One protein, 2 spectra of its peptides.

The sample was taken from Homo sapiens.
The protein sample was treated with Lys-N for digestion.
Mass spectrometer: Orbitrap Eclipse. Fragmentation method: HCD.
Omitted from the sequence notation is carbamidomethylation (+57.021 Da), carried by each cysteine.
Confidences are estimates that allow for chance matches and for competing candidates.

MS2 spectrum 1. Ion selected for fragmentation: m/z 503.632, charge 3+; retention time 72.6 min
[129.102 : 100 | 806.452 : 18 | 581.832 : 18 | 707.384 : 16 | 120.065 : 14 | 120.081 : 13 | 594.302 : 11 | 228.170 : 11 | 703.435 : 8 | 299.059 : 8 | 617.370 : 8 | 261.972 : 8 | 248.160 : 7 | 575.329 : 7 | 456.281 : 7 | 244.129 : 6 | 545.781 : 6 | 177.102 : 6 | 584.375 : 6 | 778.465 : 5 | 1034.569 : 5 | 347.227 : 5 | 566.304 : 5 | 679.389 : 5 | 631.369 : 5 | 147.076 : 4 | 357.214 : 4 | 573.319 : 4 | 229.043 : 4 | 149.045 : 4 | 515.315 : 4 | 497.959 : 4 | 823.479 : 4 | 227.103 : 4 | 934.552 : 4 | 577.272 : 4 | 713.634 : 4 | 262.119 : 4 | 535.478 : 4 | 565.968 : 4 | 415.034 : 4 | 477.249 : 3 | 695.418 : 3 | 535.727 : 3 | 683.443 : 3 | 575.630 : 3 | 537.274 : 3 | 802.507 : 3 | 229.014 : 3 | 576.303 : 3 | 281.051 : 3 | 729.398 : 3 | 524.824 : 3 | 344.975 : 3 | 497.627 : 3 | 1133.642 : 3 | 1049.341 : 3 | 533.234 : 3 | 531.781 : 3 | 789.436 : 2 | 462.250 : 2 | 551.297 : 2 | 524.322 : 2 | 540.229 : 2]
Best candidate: KGFGFGLVKLDVKT, 99%
Peak labels: 120.065 = y1, 248.160 = y2, 347.227 = y3, 462.250 = y4, 575.329 = y5, 703.435 = y6, 802.507 = y7, 537.274 = b5, 594.302 = b6, 707.384 = b7, 806.452 = b8, 934.552 = b9, 524.322 = b10²⁺, 581.832 = b11²⁺, 631.369 = b12²⁺, 695.418 = b13²⁺, 576.303 = b6-H2O, 577.272 = b6-NH3, 789.436 = b8-NH3, 515.315 = b10-H2O²⁺, 573.319 = b11-NH3²⁺, 566.304 = a6, 679.389 = a7, 497.627 = precursor-H2O³⁺, 497.959 = precursor-NH3³⁺, 262.119 = internal-GFG, 357.214 = internal-KLD, 456.281 = internal-VKLD, 120.081 = imm F, 524.824 = b10²⁺+i

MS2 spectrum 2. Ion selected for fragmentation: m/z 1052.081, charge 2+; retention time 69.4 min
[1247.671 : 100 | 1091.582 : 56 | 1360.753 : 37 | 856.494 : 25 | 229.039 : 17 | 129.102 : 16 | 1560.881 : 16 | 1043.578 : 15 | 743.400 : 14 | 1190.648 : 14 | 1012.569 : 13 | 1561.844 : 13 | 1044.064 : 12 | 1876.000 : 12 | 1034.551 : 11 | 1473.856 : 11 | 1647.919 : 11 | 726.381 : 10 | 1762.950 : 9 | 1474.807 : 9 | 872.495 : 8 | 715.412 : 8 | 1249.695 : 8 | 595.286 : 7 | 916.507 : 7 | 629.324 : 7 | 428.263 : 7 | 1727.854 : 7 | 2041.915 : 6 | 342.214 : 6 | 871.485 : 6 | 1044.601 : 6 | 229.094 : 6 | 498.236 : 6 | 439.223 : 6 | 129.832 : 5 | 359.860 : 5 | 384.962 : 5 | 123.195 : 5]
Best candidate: KVNNSSLIGVGYTQTLRPGV, 99%
Peak labels: 428.263 = y4, 871.485 = y8, 1034.551 = y9, 1091.582 = y10, 1190.648 = y11, 1247.671 = y12, 1360.753 = y13, 1473.856 = y14, 1560.881 = y15, 1647.919 = y16, 1876.000 = y18, 342.214 = b3, 743.400 = b7, 856.494 = b8, 1012.569 = b10, 916.507 = b17²⁺, 439.223 = b4-NH3, 726.381 = b7-NH3, 715.412 = a7, 1043.578 = precursor-NH3²⁺, 229.094 = internal-NN

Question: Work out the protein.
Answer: Non-selective voltage-gated ion channel VDAC2 (VDAC2, P45880).

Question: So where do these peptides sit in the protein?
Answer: KGFGFGLVKLDVKT (31-44), KVNNSSLIGVGYTQTLRPGV (247-266).

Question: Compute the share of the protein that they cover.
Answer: Out of 294 residues, 34; that is 12%.